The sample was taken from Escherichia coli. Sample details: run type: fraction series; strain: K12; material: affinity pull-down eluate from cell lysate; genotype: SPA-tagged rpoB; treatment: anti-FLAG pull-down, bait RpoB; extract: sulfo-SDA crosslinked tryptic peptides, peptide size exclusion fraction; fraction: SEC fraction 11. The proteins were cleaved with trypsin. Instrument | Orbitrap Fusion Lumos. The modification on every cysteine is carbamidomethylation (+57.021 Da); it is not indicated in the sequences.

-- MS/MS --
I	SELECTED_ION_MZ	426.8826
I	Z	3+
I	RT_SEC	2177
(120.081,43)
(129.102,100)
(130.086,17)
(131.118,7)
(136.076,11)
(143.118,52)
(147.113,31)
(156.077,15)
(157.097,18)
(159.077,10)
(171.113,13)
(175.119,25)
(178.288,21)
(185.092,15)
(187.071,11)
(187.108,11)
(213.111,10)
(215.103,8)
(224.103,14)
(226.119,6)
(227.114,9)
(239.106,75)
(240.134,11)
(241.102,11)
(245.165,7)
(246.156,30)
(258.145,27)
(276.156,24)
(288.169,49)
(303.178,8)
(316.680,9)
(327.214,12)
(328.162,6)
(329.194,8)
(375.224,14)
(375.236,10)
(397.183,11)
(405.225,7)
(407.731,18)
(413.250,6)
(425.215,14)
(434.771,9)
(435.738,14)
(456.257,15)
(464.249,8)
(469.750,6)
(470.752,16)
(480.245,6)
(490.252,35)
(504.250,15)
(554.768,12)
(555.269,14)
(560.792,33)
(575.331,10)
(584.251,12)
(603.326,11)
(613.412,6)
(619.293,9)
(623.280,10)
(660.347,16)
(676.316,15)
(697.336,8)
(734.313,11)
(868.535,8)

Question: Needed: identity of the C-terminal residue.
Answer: Lysine, symbol K.

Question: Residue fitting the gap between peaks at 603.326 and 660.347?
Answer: Gap of 57.021 observed, consistent with residue mass 57.021 for glycine (G).

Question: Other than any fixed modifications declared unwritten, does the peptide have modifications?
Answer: None.

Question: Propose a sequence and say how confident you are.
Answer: GIREFGEDVEK
Certainty: secure

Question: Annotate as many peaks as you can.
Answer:
imm F 120.081
y1-H2O 129.102
y1-NH3 130.086
a2 143.118
y1 147.113
b2 171.113
y2-H2O 258.145
y2 276.156
b3 327.214
y3 375.224
b4 456.257
y4 490.252
y9^2 554.768
y9^2 iso1 555.269
a5 575.331
b5 603.326
y5 619.293
b6 660.347
y6 676.316

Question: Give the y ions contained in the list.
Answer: y1, y2, y3, y4, y5, y6 and y9.

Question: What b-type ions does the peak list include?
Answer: b2, b3, b4, b5 and b6.

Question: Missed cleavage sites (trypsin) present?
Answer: The enzyme failed to cut after R3, giving a count of 1.

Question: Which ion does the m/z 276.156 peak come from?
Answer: The m/z 276.156 peak is y2, meaning the last 2 residues (EK), charge 1+.